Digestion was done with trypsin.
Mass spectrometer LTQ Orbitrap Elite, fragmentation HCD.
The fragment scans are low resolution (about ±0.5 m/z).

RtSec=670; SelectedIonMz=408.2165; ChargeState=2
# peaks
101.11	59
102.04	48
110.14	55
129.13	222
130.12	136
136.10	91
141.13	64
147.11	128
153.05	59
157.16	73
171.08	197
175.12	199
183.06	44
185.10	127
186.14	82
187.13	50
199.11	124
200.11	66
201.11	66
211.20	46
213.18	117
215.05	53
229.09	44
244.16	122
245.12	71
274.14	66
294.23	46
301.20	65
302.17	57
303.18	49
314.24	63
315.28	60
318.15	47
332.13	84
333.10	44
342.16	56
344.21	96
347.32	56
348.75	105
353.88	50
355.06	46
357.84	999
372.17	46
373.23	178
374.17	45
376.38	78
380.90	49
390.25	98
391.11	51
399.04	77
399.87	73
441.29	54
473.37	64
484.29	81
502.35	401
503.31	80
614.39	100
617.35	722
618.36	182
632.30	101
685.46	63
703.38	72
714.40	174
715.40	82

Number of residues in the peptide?
A total of 7 residues.

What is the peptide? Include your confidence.
TPDEVVR
ID confidence: almost certain

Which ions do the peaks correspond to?
357.84 = y6++ | 617.35 = y5 | 502.35 = y4 | 175.12 = y1 | 171.08 = a2 | 618.36 = y5 iso1 | 373.23 = y3 | 714.40 = y6 | 199.11 = b2 | 715.40 = y6 iso1 | 484.29 = y4-H2O | 503.31 = y4 iso1 | 157.16 = y1-H2O | 274.14 = y2 | 314.24 = b3 | 374.17 = y3 iso1